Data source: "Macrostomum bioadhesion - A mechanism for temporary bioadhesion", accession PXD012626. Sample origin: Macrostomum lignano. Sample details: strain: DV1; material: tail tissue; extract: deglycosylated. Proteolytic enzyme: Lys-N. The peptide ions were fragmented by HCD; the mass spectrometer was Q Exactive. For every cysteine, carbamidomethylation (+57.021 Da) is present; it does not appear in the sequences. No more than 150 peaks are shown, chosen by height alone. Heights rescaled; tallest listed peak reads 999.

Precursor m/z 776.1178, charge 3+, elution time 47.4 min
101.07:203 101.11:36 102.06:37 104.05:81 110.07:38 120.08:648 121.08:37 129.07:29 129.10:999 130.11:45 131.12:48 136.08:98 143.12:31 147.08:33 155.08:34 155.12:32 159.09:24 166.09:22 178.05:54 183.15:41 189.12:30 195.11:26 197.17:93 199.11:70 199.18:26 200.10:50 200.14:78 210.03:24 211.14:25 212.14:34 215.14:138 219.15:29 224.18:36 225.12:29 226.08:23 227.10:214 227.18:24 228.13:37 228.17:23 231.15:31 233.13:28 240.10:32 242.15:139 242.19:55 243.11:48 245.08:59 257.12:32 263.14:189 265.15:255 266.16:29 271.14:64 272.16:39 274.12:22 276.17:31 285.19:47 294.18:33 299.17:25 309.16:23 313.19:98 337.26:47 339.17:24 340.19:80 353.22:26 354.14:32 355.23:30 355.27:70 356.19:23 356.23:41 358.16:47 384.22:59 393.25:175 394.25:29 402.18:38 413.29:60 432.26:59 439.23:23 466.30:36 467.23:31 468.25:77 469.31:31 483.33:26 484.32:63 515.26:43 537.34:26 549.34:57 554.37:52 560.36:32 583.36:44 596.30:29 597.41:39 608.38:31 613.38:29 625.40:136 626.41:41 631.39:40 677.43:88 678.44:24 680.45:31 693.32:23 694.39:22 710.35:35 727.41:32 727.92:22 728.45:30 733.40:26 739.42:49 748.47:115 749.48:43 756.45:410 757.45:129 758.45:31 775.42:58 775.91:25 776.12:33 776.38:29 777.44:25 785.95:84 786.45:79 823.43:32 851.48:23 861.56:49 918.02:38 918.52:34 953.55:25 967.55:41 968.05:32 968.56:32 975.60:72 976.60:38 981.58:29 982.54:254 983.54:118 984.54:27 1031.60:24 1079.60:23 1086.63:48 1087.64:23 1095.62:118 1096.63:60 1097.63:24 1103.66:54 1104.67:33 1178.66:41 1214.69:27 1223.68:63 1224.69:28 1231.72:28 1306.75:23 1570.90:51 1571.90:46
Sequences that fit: {"KLLQAAMPELQQNIAKGVKFV": "99%"}
Formula: C106H180N28O28S | Matched intensity: 65% | Bonds covered: 17 of 20 | Neutral mass: 2325.332 Da
Interpreted peaks: y2 265.15, y3 393.25, y5 549.34, y6 677.43, y7 748.47, y8 861.56, y9 975.60, y10 1103.66, y11 1231.72, y14 1570.90, y14^2 785.95, y15^2 851.48, b2 242.19, b3 355.27, b4 483.33, b5 554.37, b6 625.40, b7 756.45, b9 982.54, b10 1095.62, b11 1223.68, b13^2 733.40, b17^2 918.02, b18^2 967.55, b19^2 1031.60, y10-NH3 1086.63, y11-NH3 1214.69, b2-H2O 224.18, b3-H2O 337.26, b4-NH3 466.30, b5-NH3 537.34, b6-NH3 608.38, b7-NH3 739.42, a1 101.11, a6 597.41, a7 728.45, internal-PE-CO 199.11, internal-LL-CO 199.18, internal-QA 200.10, internal-AK 200.14, internal-PE 227.10, internal-LL 227.18, internal-NI 228.13, internal-VK 228.17, internal-LQ 242.15, internal-QN 243.11, internal-QQ 257.12, internal-QAA 271.14, internal-AAM 274.12, internal-KF 276.17, internal-KGV 285.19, internal-NIA 299.17, internal-LQA 313.19, internal-PEL 340.19, internal-LLQ 355.23, internal-QNI 356.19, internal-AKGV 356.23, internal-LQAA 384.22, internal-QAAM 402.18, internal-KGVK 413.29, internal-GVKF 432.26, internal-PELQ 468.25, internal-PELQQ 596.30, internal-PELQQN 710.35, Imm-Q 101.07, Imm-E 102.06, Imm-M 104.05, Imm-F 120.08, Imm-F M+1 121.08, y2 M+1 266.16, y3 M+1 394.25, b6 M+1 626.41, y6 M+1 678.44, y7 M+1 749.48, b7 M+1 757.45, b7 M+2 758.45, y14^2 M+1 786.45, b17^2 M+1 918.52, b18^2 M+1 968.05, b18^2 M+2 968.56, y9 M+1 976.60, b9 M+1 983.54, b9 M+2 984.54, y10-NH3 M+1 1087.64, b10 M+1 1096.63, b10 M+2 1097.63, y10 M+1 1104.67, b11 M+1 1224.69, y14 M+1 1571.90